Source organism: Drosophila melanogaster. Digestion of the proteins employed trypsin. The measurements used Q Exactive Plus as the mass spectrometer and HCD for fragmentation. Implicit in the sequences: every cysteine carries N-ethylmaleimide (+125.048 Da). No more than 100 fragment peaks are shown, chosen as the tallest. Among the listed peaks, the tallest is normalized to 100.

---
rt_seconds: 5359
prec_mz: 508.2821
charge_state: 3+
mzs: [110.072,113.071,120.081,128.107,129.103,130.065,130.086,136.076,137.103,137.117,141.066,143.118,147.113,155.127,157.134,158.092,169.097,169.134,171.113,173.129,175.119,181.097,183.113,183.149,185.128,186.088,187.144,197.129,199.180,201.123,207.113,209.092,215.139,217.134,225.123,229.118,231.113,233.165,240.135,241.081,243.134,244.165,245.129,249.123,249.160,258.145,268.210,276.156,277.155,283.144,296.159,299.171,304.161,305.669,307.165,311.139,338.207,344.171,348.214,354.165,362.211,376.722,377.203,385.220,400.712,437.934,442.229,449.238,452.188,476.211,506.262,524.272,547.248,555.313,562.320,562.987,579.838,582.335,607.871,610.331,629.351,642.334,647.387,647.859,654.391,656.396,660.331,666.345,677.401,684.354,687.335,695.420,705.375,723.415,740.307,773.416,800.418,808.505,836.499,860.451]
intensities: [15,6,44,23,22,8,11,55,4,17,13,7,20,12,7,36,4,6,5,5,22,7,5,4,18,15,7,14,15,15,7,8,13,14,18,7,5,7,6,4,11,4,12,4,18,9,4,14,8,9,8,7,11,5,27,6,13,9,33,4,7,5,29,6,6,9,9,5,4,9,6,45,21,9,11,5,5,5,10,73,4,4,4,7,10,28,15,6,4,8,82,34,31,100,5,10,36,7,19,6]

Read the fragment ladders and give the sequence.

Since the precursor at m/z 508.2821 has charge 3+, its neutral mass is 1521.824 Da.

In the y series, reading runs from the C-terminus and begins at water plus a proton (19.018):
y1 147.113: +128.095 = K
y2 276.156: +129.043 = perhaps E
y3 377.203: +101.047 = T
y4 524.272: +147.069 = F
y5 687.335: +163.063 = Y
y6 800.418: +113.083 = L/I
Delta (MH+ - last y): 722.41 = a stretch that the mass alone does not identify

From a start of one proton (1.007), the b ions read from the N-terminal end:
b2 229.118: +228.111 = maybe D + L/I, or E + V, or M + P; order not shown
b3 385.220: +156.102 = R
b? 610.331: +225.111 = maybe P + Q; order not shown
b? 723.415: +113.084 = L/I
b? 836.499: +113.084 = L/I

These singly charged ions give only part of the sequence: (228.111 Da)R(225.111 Da)LLYFT(129.043 Da)K. I and L are not distinguished.

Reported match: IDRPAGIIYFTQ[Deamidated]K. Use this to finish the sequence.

ID weighs 228.111, for the gap of 228.111.
PAG weighs 225.111, for the gap of 225.111.
Q[Deamidated] weighs 129.043, for the gap of 129.043.
Total: 1521.819 Da calculated, 1521.824 Da from the precursor.

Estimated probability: 99%
Labelled peaks: 120.08: F immonium | 129.10: y1-H2O+ | 130.09: y1-NH3+ | 136.08: Y immonium | 143.12: int(GI-CO) | 147.11: y1+ | 169.10: int(PA) | 171.11: int(GI) | 201.12: a2+ | 229.12: b2+ | 231.11: int(FT-H2O) | 249.12: int(FT) | 258.15: y2-H2O+ | 276.16: y2+ | 277.16: b5++ | 283.14: int(YF-CO) | 305.67: b6++ | 311.14: int(YF) | 344.17: y5++ | 362.21: b7++ | 377.20: y3+ | 385.22: b3+ | 400.71: y6++ | 506.26: y4-H2O+ | 524.27: y4+ | 582.34: a6+ | 610.33: b6+ | 647.86: y11++ | 687.34: y5+ | 695.42: a7+ | 705.38: y12++ | 723.42: b7+ | 800.42: y6+ | 808.51: a8+ | 836.50: b8+